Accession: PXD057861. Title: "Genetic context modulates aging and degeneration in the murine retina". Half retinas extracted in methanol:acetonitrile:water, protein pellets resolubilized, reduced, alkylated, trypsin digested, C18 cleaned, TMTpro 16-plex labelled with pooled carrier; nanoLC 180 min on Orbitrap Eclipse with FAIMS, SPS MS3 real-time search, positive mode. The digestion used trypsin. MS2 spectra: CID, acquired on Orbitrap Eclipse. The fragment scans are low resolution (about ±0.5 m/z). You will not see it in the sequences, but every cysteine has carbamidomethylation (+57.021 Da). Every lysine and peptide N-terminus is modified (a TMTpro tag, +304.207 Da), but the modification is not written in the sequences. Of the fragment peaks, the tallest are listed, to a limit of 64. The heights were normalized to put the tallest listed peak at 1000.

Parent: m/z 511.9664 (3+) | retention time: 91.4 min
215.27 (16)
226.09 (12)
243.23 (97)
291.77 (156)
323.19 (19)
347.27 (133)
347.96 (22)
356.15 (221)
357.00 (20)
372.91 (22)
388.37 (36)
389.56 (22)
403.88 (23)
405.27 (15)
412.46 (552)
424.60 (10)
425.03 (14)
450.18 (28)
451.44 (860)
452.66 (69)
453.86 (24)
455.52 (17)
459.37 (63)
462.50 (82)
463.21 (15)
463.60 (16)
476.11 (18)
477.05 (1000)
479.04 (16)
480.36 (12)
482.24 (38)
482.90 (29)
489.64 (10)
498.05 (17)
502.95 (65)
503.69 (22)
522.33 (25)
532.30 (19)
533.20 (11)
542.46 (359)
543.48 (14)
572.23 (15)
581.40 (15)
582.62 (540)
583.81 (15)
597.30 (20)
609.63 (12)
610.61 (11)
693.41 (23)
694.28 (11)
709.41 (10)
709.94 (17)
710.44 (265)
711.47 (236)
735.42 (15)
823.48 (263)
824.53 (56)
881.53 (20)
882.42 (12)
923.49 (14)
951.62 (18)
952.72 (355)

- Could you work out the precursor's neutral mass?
  With 1.00728 as the proton mass, (m/z − 1.00728) × 3 = 1532.877 Da.

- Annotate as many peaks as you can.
  y1 +K: 451.44
y2 +M: 582.62
y2(2+): 291.77
b3 +EYL: 710.44
b4 +L: 823.48
b4(2+): 412.46
b5 +E: 952.72
b5(2+): 477.05
b6(2+) +M: 542.46
y3(2+) or b3(2+): 356.15
y2+i: 583.81

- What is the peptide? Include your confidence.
  EYLLEMK
Confidence: 95%

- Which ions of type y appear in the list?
  y1 and y2.